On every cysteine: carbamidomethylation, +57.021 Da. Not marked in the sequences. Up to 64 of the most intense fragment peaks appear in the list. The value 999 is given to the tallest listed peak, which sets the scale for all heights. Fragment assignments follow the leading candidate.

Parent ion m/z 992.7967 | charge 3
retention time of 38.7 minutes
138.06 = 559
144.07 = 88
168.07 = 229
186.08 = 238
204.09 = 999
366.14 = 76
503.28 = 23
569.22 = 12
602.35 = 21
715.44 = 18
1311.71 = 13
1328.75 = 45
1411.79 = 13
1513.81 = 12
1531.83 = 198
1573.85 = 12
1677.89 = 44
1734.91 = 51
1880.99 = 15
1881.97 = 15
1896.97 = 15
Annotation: 204.09 HexNAc oxonium | 138.06 HexNAc fragment oxonium | 186.08 HexNAc-H2O oxonium | 168.07 HexNAc-2H2O oxonium | 1531.83 Y1 | 144.07 HexNAc fragment oxonium | 366.14 HexHexNAc oxonium | 1734.91 Y2 | 1328.75 Y0 | 1677.89 Y1+Fuc | 503.28 y4 | 602.35 y5 | 715.44 y6 | 1896.97 Y3 | 1880.99 Y2+Fuc
Rank 1: GVN(+1647.61)ETLLVNELK, probability 0.90
Theoretical neutral mass: 2975.3480 Da; Backbone bonds with an ion: 3 of 11; Organism: Mus musculus; Order taken from the database: G1-L6, N9-K12

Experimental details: The origin of the sample is Mus musculus. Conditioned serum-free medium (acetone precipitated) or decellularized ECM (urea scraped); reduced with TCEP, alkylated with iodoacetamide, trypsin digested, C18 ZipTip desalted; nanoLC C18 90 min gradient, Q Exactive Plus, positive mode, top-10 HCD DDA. Protease: trypsin. These are HCD spectra.